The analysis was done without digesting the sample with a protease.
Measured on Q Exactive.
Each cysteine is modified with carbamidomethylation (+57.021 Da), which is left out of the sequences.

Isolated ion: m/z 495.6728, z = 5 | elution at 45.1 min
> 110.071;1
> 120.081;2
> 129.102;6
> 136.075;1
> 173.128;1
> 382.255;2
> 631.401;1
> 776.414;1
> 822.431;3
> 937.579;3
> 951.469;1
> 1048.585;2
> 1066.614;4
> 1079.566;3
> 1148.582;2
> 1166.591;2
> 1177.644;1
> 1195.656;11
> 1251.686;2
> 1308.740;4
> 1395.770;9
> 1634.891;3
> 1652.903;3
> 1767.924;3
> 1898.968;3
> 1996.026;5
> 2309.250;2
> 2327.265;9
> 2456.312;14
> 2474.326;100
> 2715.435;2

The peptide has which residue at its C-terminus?
F, phenylalanine.

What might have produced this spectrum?
PRKPPMDEKSLEEARKIFRF [firm]

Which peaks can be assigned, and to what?
parent (2474.326), y9 (1195.656), y11 (1395.770), y16 (1996.026), y8 (1066.614), y10 (1308.740), b9 (1079.566), y14 (1767.924), y7 (937.579), y13-H2O (1634.891), b7 (822.431), y15 (1898.968), y13 (1652.903), imm F (120.081), b10 (1166.591), b19 (2309.250), b10-H2O (1148.582), b3 (382.255), y9-H2O (1177.644), b8 (951.469)

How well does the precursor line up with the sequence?
+0.5 ppm, based on a calculated m/z of 495.6726.